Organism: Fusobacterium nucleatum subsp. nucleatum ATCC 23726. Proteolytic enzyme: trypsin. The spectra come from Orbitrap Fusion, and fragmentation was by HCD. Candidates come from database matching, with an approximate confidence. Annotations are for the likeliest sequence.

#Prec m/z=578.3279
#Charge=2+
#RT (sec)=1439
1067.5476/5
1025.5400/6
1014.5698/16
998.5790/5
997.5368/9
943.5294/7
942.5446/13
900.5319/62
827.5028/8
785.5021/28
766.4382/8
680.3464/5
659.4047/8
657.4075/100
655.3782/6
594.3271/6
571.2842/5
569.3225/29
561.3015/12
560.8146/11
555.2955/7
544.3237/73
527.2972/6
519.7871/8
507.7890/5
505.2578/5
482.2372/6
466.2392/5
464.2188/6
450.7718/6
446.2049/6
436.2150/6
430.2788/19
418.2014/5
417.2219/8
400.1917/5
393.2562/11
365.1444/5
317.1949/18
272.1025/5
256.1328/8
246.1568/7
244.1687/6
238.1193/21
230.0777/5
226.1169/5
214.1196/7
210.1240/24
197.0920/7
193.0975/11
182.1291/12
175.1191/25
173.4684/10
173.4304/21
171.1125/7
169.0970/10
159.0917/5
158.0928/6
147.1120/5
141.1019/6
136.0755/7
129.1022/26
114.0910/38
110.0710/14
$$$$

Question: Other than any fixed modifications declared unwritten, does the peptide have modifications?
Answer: Affirmative: acetylation on the N-terminus.

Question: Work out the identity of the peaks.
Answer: y1 175.1191, y2 246.1568, y3 317.1949, y4 430.2788, y5 544.3237, y6 657.4075, y7 785.5021, y7^2+ 393.2562, y8 900.5319, y8^2+ 450.7718, y9 1014.5698, y9^2+ 507.7890, b2 256.1328, y1-NH3 158.0928, y5-NH3 527.2972, y9-NH3 997.5368, b2-H2O 238.1193, b5-H2O 594.3271, a1 114.0910, precursor-H2O^2+ 569.3225, int. ND 230.0777

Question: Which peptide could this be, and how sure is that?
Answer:
- [Acetyl]-VNDKLNLAAR (confidence 0.90)

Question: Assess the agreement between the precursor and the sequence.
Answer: Since the calculated m/z is 578.3277, the error works out to +0.4 ppm.

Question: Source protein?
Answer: Outer membrane protein transport protein, Ompp1/FadL/TodX family (HMPREF0397_0080, D5RA45), residues 275 to 284.